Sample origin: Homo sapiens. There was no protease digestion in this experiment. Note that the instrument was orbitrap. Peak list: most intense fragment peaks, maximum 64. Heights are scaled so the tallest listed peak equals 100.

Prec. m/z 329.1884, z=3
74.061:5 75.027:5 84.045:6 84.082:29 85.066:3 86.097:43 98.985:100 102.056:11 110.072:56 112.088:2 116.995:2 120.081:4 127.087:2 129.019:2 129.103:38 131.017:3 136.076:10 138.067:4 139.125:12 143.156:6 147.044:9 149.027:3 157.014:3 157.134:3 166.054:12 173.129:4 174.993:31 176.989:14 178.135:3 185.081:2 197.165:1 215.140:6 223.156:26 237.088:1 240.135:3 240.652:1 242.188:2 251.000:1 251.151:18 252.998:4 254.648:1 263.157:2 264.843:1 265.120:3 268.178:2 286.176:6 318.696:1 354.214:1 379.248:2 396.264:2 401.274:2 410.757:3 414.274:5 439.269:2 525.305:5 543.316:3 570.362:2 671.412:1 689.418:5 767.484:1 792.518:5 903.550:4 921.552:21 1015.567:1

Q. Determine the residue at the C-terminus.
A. That is methionine (M).

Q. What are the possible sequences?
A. HIKEKALM[Oxidation] - confident, 99%

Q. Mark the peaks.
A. y(1) = 166.05, b(2) = 251.15, b(3) = 379.25, b(4)++ = 254.65, b(5)++ = 318.70, b(6)++ = 354.21, b(7)++ = 410.76, y(2)-CH4SO = 215.14, y(3)-CH4SO = 286.18, y(4)-CH4SO = 414.27, y(5)-CH4SO = 543.32, y(6)-CH4SO = 671.41, b(6)-H2O = 689.42, a(2) = 223.16, immonium E-H2O = 84.05, immonium K-NH3 = 84.08, immonium L/I = 86.10, immonium E = 102.06, immonium H = 110.07

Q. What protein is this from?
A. Armadillo repeat-containing X-linked protein 2 (ARMCX2, Q7L311), residues 443 to 450.

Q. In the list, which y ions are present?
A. y1.